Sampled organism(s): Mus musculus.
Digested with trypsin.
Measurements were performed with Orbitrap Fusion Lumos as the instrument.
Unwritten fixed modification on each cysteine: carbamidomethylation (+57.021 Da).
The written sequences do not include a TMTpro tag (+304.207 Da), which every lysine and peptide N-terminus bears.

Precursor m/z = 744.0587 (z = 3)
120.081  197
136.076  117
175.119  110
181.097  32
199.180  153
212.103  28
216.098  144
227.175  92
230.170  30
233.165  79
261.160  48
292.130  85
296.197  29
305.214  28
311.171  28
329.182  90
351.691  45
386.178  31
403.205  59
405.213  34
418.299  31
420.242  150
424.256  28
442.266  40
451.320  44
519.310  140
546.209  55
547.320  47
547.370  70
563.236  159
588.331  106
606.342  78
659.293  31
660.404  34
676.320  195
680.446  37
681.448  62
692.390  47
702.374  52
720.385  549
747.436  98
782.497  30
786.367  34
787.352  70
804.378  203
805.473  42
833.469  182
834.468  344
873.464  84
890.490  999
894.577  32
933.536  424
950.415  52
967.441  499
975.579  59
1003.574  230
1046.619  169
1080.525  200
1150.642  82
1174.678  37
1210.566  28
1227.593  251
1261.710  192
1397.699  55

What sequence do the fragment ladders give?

A precursor at m/z 744.0587 with charge 3+ means a neutral mass of 2229.154 Da.

y series, read from the C-terminus, starting from water plus a proton (19.018):
y1 175.119: +156.101 = R
y3 403.205: +228.086 = a mass that would fit M + P, or N + N
y4 563.236: +160.031 = C(+57.02)
y5 676.320: +113.084 = L/I
y6 804.378: +128.058 = Q
y7 967.441: +163.063 = Y
y8 1080.525: +113.084 = L/I
y9 1227.593: +147.068 = F
y11 1397.699: +170.106 = a mass that would fit A + V, or G + L/I
Remaining mass between the last y ion and MH+: 832.46 = an unread stretch

b series (read from the N-terminus; start 1.007, a proton):
b1 420.242: +419.235 = D with the terminal +304.21
b2 519.310: +99.068 = V
b3 606.342: +87.032 = S
b4 720.385: +114.043 = N
b5 833.469: +113.084 = L/I
b6 890.490: +57.021 = G
b7 1003.574: +113.084 = L/I
b8 1150.642: +147.068 = F

Putting the steps together: DVSNLGLFLYQLC[228.086]R. This is not a full sequence. L is written for L/I.

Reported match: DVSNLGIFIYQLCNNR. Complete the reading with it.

The gap of 228.086 is NN, calculated 228.086.
The peptide's calculated mass is 2229.154 Da.

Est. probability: 0.99
Peak annotations:
175.119: y(1)
403.205: y(3)
563.236: y(4)
676.320: y(5)
804.378: y(6)
967.441: y(7)
1080.525: y(8)
1227.593: y(9)
1397.699: y(11)
420.242: b(1)
519.310: b(2)
606.342: b(3)
720.385: b(4)
833.469: b(5)
890.490: b(6)
1003.574: b(7)
1150.642: b(8)
386.178: y(3)-NH3
546.209: y(4)-NH3
659.293: y(5)-NH3
787.352: y(6)-NH3
950.415: y(7)-NH3
1210.566: y(9)-NH3
588.331: b(3)-H2O
702.374: b(4)-H2O
873.464: b(6)-NH3
692.390: a(4)
805.473: a(5)
975.579: a(7)
233.165: internal-IF-CO
261.160: internal-IF
292.130: internal-YQ
405.213: internal-IYQ
120.081: imm F
136.076: imm Y
305.214: tag ion